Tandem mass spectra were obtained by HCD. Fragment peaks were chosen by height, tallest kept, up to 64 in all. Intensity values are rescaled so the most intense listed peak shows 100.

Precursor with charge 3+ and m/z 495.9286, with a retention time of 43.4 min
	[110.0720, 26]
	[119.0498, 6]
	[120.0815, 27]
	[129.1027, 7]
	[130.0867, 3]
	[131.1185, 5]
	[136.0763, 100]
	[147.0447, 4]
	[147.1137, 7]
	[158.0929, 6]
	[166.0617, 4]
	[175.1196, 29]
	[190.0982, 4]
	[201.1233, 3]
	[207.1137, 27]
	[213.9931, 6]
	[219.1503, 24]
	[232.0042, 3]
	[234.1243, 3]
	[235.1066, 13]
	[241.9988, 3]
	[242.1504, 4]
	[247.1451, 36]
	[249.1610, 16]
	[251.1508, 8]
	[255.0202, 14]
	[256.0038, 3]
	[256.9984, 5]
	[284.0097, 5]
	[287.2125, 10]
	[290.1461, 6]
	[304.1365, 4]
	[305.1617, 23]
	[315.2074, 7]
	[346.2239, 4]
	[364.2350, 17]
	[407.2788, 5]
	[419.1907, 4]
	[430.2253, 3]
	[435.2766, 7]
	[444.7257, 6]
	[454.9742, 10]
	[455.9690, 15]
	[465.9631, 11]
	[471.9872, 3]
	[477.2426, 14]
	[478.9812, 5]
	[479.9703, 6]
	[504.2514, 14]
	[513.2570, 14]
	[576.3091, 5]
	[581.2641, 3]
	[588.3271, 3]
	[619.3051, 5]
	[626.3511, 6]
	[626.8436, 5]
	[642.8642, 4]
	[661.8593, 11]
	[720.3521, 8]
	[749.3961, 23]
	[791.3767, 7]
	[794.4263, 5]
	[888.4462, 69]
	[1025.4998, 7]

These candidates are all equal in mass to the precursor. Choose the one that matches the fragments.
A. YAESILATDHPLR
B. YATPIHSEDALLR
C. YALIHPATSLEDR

Final answer: C, YALIHPATSLEDR.

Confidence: 0.99
Peak assignments: 110.0720 (imm H) | 136.0763 (imm Y) | 158.0929 (y1-17) | 175.1196 (y1) | 201.1233 (internal SL) | 207.1137 (a2) | 235.1066 (b2) | 251.1508 (internal IH) | 290.1461 (y2) | 364.2350 (internal LIH) | 419.1907 (y3) | 444.7257 (y8^2) | 504.2514 (y9-18^2) | 513.2570 (y9^2) | 619.3051 (y5) | 661.8593 (y12^2) | 720.3521 (y6) | 888.4462 (y8) | 1025.4998 (y9)